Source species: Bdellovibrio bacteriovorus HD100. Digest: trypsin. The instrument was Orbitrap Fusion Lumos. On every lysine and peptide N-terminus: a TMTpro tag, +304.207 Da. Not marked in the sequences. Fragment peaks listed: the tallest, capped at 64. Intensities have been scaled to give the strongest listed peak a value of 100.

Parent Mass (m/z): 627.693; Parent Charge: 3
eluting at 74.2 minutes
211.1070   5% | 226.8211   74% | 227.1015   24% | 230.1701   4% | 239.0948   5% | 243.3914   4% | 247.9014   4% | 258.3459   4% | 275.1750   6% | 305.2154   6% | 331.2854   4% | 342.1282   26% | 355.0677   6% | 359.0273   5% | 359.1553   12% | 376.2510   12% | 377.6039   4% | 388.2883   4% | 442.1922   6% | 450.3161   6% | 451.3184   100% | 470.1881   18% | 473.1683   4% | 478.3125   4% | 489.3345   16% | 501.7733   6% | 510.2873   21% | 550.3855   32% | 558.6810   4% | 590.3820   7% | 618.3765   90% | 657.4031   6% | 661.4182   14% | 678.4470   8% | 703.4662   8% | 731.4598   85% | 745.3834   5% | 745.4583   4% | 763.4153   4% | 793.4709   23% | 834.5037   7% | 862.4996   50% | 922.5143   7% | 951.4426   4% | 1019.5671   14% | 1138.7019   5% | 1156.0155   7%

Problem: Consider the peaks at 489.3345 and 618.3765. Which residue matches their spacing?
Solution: A gap of 129.0420 fits glutamate (E), residue mass 129.0426.

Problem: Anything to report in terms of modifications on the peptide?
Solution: None.

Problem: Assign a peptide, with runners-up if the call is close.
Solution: ALELMPEDQVK 99%

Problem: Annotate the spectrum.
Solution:
internal-PE: 227.1015
intact tag: 305.2154
internal-PED: 342.1282
b1: 376.2510
y1: 451.3184
internal-PEDQ: 470.1881
internal-MPED: 473.1683
b2: 489.3345
y6-NH3(2+): 501.7733
y6(2+): 510.2873
y2: 550.3855
a3: 590.3820
b3: 618.3765
y3-NH3: 661.4182
y3: 678.4470
a4: 703.4662
b4: 731.4598
y4: 793.4709
a5: 834.5037
b5: 862.4996
y5: 922.5143
y6: 1019.5671

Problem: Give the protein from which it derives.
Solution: Putative dimethyladenosine transferase (Bd0447, Q6MQL8), residues 23 to 33.

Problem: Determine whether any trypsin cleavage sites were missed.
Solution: It has none.

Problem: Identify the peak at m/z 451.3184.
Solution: m/z 451.3184: y1, the last residue (K), charge 1+.

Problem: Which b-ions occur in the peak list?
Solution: b1, b2, b3, b4 and b5.